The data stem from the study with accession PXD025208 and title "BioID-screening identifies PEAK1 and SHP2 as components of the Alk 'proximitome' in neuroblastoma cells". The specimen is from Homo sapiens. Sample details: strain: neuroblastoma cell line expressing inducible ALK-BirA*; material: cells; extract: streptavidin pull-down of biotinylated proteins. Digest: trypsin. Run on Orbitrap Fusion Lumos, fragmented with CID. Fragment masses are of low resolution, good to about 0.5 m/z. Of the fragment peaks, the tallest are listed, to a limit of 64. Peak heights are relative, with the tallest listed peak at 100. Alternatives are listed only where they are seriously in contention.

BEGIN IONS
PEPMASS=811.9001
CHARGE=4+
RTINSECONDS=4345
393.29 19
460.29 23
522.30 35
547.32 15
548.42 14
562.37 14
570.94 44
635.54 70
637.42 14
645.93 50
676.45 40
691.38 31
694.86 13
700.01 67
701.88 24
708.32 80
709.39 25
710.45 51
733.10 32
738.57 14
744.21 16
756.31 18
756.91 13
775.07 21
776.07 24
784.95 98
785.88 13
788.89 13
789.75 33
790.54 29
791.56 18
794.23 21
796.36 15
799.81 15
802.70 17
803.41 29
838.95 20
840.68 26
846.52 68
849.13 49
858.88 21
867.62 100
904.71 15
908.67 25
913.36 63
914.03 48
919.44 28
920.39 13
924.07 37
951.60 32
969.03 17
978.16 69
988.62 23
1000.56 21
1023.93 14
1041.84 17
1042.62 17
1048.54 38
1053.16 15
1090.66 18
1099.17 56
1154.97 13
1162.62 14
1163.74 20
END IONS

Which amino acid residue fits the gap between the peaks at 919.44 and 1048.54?
The step is 129.10; glutamate (E) has residue mass 129.04 and matches it.

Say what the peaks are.
- b12++, 867.62
- y11++, 784.95
- y6, 708.32
- y8++, 635.54
- y14++, 978.16
- y9++, 700.01
- y13++, 913.36
- y16++, 1099.17
- y12++, 849.13
- y7++, 570.94
- b3, 676.45
- b6, 1048.54
- b13++, 924.07
- y4, 522.30
- y16+++, 733.10
- b5, 919.44
- y6 13C, 709.39
- y11-H2O++ or y17+++, 776.07
- b14++, 988.62
- y17++, 1163.74
- b11++, 838.95
- y3, 393.29
- b2, 547.32
- b15++, 1053.16
- b7, 1162.62
- b5 13C, 920.39

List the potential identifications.
1. (tmtpro)-ELENEENQEEQGLEEK(tmtpro)GEEFAR (very high, 99%)

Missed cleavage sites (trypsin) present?
No cut occurred after K16, so the count is 1.